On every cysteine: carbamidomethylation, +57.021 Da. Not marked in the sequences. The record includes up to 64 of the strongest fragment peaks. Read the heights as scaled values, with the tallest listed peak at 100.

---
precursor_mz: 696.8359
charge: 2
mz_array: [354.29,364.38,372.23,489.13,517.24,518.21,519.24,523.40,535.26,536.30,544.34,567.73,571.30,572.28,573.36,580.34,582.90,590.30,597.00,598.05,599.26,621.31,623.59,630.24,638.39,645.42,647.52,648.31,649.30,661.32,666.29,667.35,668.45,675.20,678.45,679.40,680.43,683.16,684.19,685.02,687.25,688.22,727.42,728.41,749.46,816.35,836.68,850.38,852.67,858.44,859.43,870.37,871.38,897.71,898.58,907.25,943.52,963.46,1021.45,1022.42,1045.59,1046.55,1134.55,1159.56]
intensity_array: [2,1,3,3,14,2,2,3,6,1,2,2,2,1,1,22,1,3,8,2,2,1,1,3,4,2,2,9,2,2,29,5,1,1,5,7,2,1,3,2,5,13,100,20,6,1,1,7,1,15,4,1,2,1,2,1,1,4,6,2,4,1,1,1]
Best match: EELYMPPMNIR
Assignment confidence: confident
PTMs: none
Theoretical neutral mass: 1391.6577 Da
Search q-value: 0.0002
Annotated peaks:
630.24  y5
727.42  y6
858.44  y7
1021.45  y8
372.23  b3
535.26  b4
666.29  b5
354.29  b3-H2O
517.24  b4-H2O
648.31  b5-H2O
638.39  a5
963.46  a8
518.21  b4-H2O 13C
536.30  b4 13C
667.35  b5 13C
728.41  y6 13C
859.43  y7 13C
1022.42  y8 13C

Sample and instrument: The sample was obtained from Magallana gigas. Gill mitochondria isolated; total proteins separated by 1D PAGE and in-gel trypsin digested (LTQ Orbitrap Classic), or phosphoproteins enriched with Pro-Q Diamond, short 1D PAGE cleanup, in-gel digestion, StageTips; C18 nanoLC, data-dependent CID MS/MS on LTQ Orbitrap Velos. Conditions of this sample: material: gill mitochondria; extract: phosphoprotein-enriched mitochondrial proteins. For digestion, trypsin was used. Low-resolution MS/MS; allow 0.5 m/z on fragment masses.